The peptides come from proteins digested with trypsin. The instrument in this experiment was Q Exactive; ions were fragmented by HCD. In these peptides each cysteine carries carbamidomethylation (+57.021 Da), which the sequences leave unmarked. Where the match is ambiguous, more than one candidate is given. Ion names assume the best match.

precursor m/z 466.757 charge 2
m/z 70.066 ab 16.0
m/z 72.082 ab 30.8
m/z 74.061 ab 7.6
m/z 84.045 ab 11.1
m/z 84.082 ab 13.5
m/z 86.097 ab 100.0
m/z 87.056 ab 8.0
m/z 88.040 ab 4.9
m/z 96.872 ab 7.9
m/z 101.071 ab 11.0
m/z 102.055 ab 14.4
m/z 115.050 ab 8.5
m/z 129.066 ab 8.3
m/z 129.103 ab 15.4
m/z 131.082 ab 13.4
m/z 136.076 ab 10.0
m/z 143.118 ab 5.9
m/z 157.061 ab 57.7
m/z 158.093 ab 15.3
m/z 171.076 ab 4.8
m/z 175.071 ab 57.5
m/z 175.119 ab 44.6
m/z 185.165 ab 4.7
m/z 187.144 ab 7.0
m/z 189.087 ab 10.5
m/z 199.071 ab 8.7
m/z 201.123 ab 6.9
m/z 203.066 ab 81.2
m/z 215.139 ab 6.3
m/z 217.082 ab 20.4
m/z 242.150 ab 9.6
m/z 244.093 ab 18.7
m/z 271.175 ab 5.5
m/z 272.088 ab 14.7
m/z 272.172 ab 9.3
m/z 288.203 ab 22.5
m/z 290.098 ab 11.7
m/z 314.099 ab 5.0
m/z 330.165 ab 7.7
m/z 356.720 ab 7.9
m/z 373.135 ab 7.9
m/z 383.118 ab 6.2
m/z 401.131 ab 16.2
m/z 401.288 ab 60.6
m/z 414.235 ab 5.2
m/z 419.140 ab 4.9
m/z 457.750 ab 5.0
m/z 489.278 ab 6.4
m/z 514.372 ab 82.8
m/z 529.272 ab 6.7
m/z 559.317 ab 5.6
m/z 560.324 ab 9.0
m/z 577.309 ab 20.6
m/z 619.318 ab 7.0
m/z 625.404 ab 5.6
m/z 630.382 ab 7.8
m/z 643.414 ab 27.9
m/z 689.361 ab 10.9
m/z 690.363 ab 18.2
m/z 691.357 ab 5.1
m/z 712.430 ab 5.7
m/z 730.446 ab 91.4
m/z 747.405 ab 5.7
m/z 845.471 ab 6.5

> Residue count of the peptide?
8 residues.

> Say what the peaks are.
imm E-H2O = 84.045, imm L/I = 86.097, imm D = 88.040, imm E = 102.055, y1-NH3+ = 158.093, a2+ = 175.071, y1+ = 175.119, internal SE-CO = 189.087, internal SE-H2O = 199.071, b2+ = 203.066, internal SE = 217.082, y2-NH3+ = 271.175, b3-H2O+ = 272.088, y2+ = 288.203, b3+ = 290.098, internal SEI = 330.165, y6-H2O++ = 356.720, b4-H2O+ = 401.131, y3+ = 401.288, y7-H2O++ = 414.235, b4+ = 419.140, p-H2O++ = 457.750, y4+ = 514.372, y5-H2O+ = 625.404, y5+ = 643.414, y6-H2O+ = 712.430, y6+ = 730.446, y7+ = 845.471

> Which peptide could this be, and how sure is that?
* SDSEILLR - 0.99